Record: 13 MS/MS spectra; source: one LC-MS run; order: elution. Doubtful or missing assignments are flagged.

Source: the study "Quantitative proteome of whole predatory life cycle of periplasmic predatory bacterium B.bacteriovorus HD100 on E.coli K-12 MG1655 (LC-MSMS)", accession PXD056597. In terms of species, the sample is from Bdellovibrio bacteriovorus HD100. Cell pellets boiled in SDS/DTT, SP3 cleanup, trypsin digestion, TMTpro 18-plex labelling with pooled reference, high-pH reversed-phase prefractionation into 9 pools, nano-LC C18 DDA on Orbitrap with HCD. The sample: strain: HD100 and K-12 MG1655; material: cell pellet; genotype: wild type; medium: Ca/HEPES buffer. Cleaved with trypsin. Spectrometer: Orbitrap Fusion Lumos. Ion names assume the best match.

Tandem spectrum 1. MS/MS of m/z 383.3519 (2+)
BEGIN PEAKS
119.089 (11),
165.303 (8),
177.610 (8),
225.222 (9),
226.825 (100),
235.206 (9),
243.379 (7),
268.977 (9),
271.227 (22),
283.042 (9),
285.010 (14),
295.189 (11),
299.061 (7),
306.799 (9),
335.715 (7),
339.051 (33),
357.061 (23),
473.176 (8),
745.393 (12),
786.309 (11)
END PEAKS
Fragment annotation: no ion series assigned
Peptide call: no reliable match
Precursor neutral mass: 764.689 Da

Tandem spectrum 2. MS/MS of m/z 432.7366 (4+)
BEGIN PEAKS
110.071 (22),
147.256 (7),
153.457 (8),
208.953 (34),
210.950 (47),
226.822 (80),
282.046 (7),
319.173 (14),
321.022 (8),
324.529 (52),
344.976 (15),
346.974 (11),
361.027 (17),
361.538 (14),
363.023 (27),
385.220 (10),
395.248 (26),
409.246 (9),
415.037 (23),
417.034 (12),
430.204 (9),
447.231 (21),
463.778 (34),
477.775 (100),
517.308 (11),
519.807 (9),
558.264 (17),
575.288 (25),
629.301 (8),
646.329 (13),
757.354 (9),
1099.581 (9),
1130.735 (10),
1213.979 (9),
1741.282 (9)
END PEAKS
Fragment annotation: 319.173 = y3; 447.231 = y4; 575.288 = y5; 646.329 = y6; 409.246 = b5++; 477.775 = b6++; 361.538 = b7+++; 385.220 = b8+++; 430.204 = y4-NH3; 558.264 = y5-NH3; 629.301 = y6-NH3; 757.354 = y7-NH3; 110.071 = immonium H
Peptide call: [+304.2071]-IDRGAHQAQQSGR (strong, 95%)
Modifications: a TMTpro tag on the N-terminus; Precursor mass error: +1.5 ppm; Explained intensity: 37%; Protein: Putative methyl accepting chemotaxis protein (Bd1340, Q6MNB9); Precursor neutral mass: 1726.917 Da

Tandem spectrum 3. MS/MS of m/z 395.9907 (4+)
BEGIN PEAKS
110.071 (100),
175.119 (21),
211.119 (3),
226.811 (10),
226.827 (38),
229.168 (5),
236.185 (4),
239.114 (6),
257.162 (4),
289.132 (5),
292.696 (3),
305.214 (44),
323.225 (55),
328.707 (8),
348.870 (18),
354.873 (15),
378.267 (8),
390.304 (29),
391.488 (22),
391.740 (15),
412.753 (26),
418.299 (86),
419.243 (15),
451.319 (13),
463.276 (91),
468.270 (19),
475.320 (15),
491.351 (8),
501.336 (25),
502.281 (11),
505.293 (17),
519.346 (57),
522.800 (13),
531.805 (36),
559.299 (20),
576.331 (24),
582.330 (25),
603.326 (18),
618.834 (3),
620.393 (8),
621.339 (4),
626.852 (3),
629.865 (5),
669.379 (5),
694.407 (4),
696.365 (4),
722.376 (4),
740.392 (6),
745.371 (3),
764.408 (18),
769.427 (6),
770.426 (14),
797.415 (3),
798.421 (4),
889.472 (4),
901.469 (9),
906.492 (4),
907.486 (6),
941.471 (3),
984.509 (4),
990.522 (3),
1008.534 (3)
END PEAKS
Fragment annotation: no ion series assigned
Peptide call: no reliable match
Precursor neutral mass: 1579.934 Da

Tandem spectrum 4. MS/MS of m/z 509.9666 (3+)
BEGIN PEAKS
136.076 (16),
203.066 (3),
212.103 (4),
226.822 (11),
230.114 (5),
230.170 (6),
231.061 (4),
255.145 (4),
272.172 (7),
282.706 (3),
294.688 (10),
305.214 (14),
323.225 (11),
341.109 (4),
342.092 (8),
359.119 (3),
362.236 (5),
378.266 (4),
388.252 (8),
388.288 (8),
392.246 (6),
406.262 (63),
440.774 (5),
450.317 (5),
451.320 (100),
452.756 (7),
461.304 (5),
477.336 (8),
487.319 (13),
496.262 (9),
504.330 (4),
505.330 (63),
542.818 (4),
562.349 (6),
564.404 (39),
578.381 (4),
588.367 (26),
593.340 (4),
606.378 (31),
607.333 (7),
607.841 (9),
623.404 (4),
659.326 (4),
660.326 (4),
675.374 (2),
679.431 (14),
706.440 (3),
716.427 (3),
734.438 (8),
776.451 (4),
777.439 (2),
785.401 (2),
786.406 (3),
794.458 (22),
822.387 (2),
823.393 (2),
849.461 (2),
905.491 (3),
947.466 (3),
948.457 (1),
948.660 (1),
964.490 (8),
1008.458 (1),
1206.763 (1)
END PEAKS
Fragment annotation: 451.320 = y1; 564.404 = y2; 282.706 = y2++; 679.431 = y3; 406.262 = b1; 606.378 = b3; 849.461 = b5; 964.490 = b6; 776.451 = y4-NH3; 905.491 = y5-NH3; 452.756 = y5-H2O++; 588.367 = b3-H2O; 947.466 = b6-NH3; 378.266 = a1; 578.381 = a3; 341.109 = int END-H2O; 359.119 = int END; 305.214 = intact tag
Peptide call: [+304.2071]-TLSENDLK[+304.2071] (moderate, 75%)
Precursor neutral mass: 1526.878 Da

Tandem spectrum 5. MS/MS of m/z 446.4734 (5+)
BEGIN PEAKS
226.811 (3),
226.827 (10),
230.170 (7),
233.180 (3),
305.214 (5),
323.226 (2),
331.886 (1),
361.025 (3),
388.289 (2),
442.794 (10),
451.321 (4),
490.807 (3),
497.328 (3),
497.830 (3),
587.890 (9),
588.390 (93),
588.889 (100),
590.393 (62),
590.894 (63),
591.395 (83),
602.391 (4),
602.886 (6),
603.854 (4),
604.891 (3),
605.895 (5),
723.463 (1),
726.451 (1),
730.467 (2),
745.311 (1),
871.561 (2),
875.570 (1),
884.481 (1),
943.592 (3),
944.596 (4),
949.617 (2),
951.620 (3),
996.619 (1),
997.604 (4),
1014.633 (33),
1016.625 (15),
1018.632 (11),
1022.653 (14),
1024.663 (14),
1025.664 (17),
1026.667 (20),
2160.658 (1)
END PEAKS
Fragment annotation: no ion series assigned
Peptide call: no peptide assigned
Precursor neutral mass: 2227.331 Da

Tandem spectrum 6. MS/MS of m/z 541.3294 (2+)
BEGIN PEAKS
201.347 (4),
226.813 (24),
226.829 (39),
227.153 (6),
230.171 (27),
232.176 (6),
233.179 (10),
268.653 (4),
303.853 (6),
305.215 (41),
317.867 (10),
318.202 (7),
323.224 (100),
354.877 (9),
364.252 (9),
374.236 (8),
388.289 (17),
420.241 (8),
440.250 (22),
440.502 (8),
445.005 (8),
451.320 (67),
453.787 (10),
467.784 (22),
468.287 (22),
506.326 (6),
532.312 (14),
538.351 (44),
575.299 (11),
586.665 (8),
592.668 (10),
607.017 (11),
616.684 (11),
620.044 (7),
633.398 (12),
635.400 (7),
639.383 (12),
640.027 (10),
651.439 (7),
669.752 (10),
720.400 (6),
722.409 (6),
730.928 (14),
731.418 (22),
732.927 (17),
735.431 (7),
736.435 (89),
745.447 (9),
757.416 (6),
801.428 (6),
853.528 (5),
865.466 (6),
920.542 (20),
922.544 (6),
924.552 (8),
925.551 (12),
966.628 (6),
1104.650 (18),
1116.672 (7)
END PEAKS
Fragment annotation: no ion series assigned
Peptide call: no peptide assigned
Precursor neutral mass: 1080.644 Da

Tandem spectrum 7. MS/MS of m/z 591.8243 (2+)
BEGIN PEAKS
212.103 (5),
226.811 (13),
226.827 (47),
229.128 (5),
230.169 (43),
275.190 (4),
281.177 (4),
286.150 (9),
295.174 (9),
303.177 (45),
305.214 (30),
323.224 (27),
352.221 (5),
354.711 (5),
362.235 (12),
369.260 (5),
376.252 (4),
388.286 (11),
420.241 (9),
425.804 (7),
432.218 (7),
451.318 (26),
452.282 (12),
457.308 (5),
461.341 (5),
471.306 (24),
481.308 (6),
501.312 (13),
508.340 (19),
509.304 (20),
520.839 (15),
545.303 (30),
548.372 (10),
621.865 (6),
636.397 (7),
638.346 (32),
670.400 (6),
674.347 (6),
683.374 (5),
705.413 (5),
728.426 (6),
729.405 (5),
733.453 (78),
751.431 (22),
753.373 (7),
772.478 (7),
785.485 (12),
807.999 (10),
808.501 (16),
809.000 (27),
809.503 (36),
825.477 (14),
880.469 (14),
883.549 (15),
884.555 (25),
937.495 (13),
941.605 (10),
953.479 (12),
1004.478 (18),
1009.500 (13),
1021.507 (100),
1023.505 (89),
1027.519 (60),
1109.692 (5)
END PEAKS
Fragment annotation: 303.177 = y3; 432.218 = y4; 545.303 = y5; 674.347 = y6; 362.235 = b1; 509.304 = b2; 638.346 = b3; 751.431 = b4; 880.469 = b5; 937.495 = b6; 229.128 = y2-NH3; 286.150 = y3-NH3; 481.308 = a2; 305.214 = intact tag
Peptide call: [+304.2071]-GFELEGAR (strong, 90%)
Modifications: a TMTpro tag on the N-terminus; Precursor mass error: -2.1 ppm; Explained intensity: 21%; Protein: Uncharacterized protein (Bd2644, Q6MJX2); Precursor neutral mass: 1181.634 Da

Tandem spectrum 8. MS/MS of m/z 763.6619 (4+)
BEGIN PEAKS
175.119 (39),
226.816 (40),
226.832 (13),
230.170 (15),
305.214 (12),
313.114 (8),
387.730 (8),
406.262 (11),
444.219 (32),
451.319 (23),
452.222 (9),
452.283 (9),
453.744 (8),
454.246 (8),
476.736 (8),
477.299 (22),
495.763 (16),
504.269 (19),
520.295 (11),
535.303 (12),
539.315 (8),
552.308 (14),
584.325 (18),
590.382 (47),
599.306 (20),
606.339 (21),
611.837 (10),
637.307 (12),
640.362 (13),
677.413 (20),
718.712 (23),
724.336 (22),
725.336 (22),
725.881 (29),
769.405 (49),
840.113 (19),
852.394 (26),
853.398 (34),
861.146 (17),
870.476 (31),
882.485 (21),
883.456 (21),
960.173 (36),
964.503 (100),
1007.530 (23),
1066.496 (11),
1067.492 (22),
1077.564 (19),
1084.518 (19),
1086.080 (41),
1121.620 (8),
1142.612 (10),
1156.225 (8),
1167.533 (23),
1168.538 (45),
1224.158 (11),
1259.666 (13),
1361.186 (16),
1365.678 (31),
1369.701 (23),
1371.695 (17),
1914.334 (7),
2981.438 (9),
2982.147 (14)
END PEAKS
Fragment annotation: no ion series assigned
Peptide call: unknown
Precursor neutral mass: 3050.618 Da
A peptide near this m/z would explain some peaks: [+304.2071]-TALSNDTITDVQSNAYNR, charge 3, m/z 763.05; its peaks: 175.119 = y1; 452.222 = y3; 477.299 = b2; 590.382 = b3; 637.307 = y5; 677.413 = b4; 724.336 = y6; 852.394 = y7; 1007.530 = b7; 1066.496 = y9; 1167.533 = y10

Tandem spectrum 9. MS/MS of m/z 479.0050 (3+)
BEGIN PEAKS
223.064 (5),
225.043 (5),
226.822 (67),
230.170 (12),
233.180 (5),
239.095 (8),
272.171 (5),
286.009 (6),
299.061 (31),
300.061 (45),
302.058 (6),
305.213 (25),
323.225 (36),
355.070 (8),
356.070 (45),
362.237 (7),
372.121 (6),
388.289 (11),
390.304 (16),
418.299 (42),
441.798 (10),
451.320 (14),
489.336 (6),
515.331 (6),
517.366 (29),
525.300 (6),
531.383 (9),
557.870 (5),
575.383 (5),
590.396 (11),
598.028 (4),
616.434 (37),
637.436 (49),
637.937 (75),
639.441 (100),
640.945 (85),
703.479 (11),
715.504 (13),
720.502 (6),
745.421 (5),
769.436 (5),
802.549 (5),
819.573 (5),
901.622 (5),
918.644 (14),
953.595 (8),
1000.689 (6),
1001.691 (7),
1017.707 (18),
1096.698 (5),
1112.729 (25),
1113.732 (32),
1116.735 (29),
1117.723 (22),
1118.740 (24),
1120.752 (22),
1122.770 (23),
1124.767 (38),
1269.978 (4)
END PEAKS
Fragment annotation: 720.502 = y3; 819.573 = y4; 918.644 = y5; 1017.707 = y6; 418.299 = b1; 517.366 = b2; 616.434 = b3; 715.504 = b4; 590.396 = y2-NH3; 703.479 = y3-NH3; 802.549 = y4-NH3; 901.622 = y5-NH3; 1000.689 = y6-NH3; 390.304 = a1; 305.213 = intact tag; 1001.691 = y6-NH3 iso1
Peptide call: [+304.2071]-IVVVLK[+304.2071]R (moderate, 70%)
Precursor neutral mass: 1433.993 Da

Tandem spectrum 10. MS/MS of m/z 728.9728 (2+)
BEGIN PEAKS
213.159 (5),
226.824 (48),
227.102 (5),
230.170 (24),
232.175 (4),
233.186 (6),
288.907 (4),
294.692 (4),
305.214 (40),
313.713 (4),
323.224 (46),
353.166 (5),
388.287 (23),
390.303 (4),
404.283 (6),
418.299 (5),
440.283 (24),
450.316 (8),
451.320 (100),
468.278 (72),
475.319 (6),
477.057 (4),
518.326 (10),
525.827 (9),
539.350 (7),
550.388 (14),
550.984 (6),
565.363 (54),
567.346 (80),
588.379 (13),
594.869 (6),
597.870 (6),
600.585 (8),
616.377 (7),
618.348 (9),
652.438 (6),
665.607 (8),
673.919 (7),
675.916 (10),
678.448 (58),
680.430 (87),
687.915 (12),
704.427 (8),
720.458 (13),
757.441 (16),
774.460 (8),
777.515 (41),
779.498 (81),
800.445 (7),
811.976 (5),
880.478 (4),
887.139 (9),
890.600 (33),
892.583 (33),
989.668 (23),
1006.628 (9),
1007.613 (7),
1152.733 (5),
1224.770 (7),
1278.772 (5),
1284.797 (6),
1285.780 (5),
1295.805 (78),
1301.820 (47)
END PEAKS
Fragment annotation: 451.320 = y1; 565.363 = y2; 678.448 = y3; 777.515 = y4; 890.600 = y5; 989.668 = y6; 468.278 = b1; 567.346 = b2; 680.430 = b3; 779.498 = b4; 892.583 = b5; 1006.628 = b6; 440.283 = a1; 539.350 = a2; 652.438 = a3; 720.458 = p-NH3++; 213.159 = int VI; 305.214 = intact tag
Peptide call: [+304.2071]-YVIVINK[+304.2071] (strong, 90%)
Modifications: a TMTpro tag on the N-terminus and a TMTpro tag on K7; Precursor mass error: +0.0 ppm; Explained intensity: 58%; Protein: L,D-TPase catalytic domain-containing protein (Bd3176, Q6MII1); Precursor neutral mass: 1455.931 Da

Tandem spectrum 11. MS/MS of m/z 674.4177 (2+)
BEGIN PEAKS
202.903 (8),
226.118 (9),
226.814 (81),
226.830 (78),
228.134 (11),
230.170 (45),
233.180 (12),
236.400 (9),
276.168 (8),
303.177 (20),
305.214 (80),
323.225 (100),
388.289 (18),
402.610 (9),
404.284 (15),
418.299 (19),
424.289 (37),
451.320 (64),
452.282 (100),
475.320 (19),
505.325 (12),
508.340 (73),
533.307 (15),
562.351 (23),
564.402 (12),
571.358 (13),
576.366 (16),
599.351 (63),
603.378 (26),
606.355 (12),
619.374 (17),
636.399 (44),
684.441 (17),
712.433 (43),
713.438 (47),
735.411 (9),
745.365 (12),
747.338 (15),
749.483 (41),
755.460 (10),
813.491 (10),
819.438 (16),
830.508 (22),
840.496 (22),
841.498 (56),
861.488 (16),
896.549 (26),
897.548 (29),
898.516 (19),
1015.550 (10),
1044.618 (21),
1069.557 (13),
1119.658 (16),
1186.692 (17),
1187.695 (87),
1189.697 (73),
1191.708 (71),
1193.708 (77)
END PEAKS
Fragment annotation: no ion series assigned
Peptide call: no reliable match
Precursor neutral mass: 1346.821 Da

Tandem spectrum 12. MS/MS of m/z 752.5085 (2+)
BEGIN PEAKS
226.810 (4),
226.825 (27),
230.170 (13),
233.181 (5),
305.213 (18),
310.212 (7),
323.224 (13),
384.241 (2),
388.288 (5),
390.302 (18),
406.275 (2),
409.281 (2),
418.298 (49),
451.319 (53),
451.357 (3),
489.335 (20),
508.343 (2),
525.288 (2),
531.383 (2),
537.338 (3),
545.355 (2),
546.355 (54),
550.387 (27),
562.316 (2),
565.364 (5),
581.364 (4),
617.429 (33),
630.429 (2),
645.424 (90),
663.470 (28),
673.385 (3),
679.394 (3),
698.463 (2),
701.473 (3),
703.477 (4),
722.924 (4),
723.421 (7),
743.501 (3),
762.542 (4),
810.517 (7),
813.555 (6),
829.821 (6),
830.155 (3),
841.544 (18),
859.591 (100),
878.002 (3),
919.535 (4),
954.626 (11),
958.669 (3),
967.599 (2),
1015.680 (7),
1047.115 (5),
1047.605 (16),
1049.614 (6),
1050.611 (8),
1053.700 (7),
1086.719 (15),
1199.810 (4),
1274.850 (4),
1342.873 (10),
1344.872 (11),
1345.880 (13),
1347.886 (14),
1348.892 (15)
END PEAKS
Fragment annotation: 451.319 = y1; 550.387 = y2; 663.470 = y3; 762.542 = y4; 859.591 = y5; 1015.680 = y7; 508.343 = y7++; 1086.719 = y8; 418.298 = b1; 489.335 = b2; 546.355 = b3; 645.424 = b4; 841.544 = b6; 954.626 = b7; 1053.700 = b8; 390.302 = a1; 617.429 = a4; 813.555 = a6; 743.501 = p-H2O++; 310.212 = int PVI; 409.281 = int VPVI; 305.213 = intact tag
Peptide call: [+304.2071]-LAGVPVIVK[+304.2071] (moderate, 65%); else [+304.2071]-IAGVPVIVK[+304.2071] (very weak, 35%)
Precursor neutral mass: 1503.002 Da

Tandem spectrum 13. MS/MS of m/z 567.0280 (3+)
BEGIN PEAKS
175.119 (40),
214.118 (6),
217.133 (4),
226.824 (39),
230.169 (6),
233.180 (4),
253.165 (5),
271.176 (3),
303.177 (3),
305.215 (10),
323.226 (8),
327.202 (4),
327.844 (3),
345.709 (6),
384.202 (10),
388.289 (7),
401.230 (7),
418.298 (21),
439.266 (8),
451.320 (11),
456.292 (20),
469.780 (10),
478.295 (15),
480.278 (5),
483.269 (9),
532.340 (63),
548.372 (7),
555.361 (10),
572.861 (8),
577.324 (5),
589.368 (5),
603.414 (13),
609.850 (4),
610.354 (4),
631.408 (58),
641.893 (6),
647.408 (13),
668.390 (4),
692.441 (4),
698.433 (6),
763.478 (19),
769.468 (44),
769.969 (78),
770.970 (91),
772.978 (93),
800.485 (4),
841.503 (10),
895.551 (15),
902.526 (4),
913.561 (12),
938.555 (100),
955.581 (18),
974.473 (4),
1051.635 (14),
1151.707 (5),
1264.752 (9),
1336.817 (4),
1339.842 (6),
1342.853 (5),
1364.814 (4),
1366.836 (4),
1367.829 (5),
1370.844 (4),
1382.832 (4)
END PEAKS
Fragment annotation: 175.119 = y1; 456.292 = y4; 555.361 = y5; 955.581 = y8; 478.295 = y8++; 418.298 = b1; 532.340 = b2; 631.408 = b3; 572.861 = b7++; 271.176 = y2-NH3; 439.266 = y4-NH3; 841.503 = y7-NH3; 938.555 = y8-NH3; 469.780 = y8-NH3++; 1051.635 = y9-NH3; 1264.752 = y11-NH3; 603.414 = a3; 214.118 = int NV; 327.202 = int NVI; 401.230 = int PFR; 668.390 = int PFRVPA; 305.215 = intact tag
Peptide call: [+304.2071]-LNVIPFRVPALR (very strong, 98%)
Modifications: a TMTpro tag on the N-terminus; Precursor mass error: -0.4 ppm; Explained intensity: 44%; Protein: Nitrogen assimilation regulatory protein NtrX (ntrX, Q6MIW1); Precursor neutral mass: 1698.062 Da